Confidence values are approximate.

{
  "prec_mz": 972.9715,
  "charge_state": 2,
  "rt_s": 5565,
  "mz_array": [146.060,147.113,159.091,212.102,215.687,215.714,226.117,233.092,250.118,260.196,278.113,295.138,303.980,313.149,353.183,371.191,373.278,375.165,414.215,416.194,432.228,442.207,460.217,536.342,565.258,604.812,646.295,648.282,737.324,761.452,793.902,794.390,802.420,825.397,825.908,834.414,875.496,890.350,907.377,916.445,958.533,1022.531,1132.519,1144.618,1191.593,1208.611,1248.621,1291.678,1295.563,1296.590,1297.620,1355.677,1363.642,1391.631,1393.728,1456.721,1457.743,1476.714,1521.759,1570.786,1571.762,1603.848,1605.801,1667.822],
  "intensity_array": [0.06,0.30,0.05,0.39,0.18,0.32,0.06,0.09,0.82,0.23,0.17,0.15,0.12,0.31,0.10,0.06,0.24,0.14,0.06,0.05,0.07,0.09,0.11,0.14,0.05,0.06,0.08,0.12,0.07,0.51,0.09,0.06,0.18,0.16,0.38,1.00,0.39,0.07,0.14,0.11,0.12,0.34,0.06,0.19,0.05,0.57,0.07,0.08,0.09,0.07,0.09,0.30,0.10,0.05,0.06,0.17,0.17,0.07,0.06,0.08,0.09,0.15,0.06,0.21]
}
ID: NYPNTFWM[Oxidation]NPQYLIK, very strong, 99%
Formula: C92H129N21O24S | Monoisotopic mass: 1943.9240 Da | Matched intensity: 71% | Bonds covered: 12 of 14 | Protein match: Calpain-2 catalytic subunit (CAPN2, Q27971) | Position in protein: 376-390 | Observed mass: 1943.928 Da | Order not shown by the fragments: N1-Y2, P10-Q11
Ion assignments: 834.414 (y13++); 250.118 (a2); 1208.611 (y9); 761.452 (y6); 212.102 (internal PN); 875.496 (y7); 825.908 (y13-NH3++); 1022.531 (y8); 313.149 (internal PNT); 1355.677 (y10); 147.113 (y1); 373.278 (y3); 260.196 (y2); 1667.822 (y13); 1144.618 (y9-CH4SO); 802.420 (y13-CH4SO++); 278.113 (b2); 1456.721 (y11); 295.138 (internal PNT-H2O); 375.165 (b3); 536.342 (y4); 958.533 (y8-CH4SO); 460.217 (internal PNTF); 1291.678 (y10-CH4SO); 646.295 (internal PNTFW); 737.324 (b6); 226.117 (internal PQ); 604.812 (y9++); 1191.593 (y9-NH3); 159.091 (imm. W)

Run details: Sample source (organism): Bos taurus. Experimental condition: material: testes parenchyma. The protease here was trypsin. How were the spectra acquired? On Q Exactive, using HCD.